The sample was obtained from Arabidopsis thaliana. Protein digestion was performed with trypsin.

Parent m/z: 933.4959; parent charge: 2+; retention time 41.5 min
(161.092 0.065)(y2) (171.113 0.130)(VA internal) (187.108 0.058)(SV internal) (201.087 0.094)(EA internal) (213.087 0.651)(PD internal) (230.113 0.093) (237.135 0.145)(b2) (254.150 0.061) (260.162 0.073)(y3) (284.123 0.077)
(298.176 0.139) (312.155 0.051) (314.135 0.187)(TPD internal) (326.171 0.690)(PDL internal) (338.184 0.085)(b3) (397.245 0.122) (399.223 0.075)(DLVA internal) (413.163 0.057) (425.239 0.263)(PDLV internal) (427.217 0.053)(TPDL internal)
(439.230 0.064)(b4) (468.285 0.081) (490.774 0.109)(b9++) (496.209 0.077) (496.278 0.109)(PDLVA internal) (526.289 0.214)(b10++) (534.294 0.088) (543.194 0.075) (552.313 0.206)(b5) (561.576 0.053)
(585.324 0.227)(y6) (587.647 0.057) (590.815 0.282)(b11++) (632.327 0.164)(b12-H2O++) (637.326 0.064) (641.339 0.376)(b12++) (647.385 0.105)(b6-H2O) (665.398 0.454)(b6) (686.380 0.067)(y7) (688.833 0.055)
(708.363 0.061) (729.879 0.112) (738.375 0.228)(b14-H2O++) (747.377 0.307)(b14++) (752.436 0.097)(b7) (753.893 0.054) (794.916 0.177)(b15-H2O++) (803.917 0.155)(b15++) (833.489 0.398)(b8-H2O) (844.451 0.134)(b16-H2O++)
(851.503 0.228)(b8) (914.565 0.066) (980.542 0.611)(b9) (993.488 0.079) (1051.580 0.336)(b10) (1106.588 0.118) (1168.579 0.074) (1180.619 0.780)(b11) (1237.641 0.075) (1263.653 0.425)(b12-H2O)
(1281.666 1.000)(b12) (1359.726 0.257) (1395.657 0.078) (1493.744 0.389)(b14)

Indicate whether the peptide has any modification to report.
No.

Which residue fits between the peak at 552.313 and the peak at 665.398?
A residue mass of 113.084, that of leucine or isoleucine (L/I), matches the observed gap of 113.085.

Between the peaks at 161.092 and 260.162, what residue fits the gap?
The gap is 99.070, which matches valine (V), residue mass 99.068.

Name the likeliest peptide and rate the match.
VHTTLLSVEAETPDLVAA
Match probability: 99%